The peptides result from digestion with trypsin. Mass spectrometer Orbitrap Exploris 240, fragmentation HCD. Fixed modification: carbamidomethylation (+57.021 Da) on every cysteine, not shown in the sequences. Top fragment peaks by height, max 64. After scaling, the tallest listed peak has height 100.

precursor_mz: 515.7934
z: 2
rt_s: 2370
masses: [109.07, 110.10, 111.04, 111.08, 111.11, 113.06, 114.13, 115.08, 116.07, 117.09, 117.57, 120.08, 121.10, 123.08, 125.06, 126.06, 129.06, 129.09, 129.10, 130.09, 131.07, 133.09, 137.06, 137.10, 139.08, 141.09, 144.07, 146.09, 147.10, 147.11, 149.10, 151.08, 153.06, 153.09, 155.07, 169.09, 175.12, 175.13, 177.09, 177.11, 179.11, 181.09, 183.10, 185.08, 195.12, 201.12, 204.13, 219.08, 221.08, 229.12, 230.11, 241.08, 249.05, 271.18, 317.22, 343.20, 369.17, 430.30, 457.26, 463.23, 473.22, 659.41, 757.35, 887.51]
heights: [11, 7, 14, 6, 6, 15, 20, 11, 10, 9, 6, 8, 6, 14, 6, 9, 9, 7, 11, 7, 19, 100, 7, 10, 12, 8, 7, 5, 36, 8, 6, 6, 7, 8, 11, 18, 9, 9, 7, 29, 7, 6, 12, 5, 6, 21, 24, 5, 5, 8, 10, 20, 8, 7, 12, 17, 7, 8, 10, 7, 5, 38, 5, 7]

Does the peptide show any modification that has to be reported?
Yes, the peptide bears acetylation on the N-terminus.

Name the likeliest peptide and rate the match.
1. (ac)-TDITQLLGK [near certain]

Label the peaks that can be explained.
{"147.11": "y1", "204.13": "y2", "317.22": "y3", "430.30": "y4", "659.41": "y6", "887.51": "y8", "144.07": "b1", "473.22": "b4", "129.10": "y1-H2O", "130.09": "y1-NH3", "241.08": "b2-H2O", "116.07": "a1"}

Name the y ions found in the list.
y1, y2, y3, y4, y6 and y8.